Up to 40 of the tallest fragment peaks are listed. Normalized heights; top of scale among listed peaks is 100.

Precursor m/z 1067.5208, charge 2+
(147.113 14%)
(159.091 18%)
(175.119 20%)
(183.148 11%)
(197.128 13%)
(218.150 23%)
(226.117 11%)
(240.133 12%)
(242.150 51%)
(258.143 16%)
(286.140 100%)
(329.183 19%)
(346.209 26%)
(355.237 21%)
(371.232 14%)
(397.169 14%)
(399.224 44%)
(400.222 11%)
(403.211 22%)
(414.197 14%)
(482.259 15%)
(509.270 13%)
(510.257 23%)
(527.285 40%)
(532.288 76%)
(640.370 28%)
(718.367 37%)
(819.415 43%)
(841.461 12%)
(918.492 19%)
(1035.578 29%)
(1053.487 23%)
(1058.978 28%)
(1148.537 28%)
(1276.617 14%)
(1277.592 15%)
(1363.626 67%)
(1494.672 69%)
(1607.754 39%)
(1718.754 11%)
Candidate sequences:
- GDILQIMSQDDVTWWQAK - secure
Precursor error: +3.3 ppm
Intensity explained: 72%
Taxon: Mus musculus
Residues whose order the peaks leave open: G1-I3, S8-Q9
Marked peaks: y(1) = 147.113 | y(2) = 218.150 | y(3) = 346.209 | y(4) = 532.288 | y(5) = 718.367 | y(6) = 819.415 | y(7) = 918.492 | y(9) = 1148.537 | y(11) = 1363.626 | y(12) = 1494.672 | y(13) = 1607.754 | b(3) = 286.140 | b(4) = 399.224 | b(5) = 527.285 | b(6) = 640.370 | y(3)-NH3 = 329.183 | b(5)-H2O = 509.270 | b(5)-NH3 = 510.257 | a(3) = 258.143 | internal LQ = 242.150 | imm W = 159.091

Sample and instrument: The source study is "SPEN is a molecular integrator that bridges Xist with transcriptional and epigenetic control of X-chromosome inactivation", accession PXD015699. The sample was sourced from Mus musculus. The sample: material: nuclear extract; extract: GFP-trap immunoprecipitate. Peptides were generated by digestion with trypsin. Fragmentation by HCD; spectra measured on Q Exactive HF-X.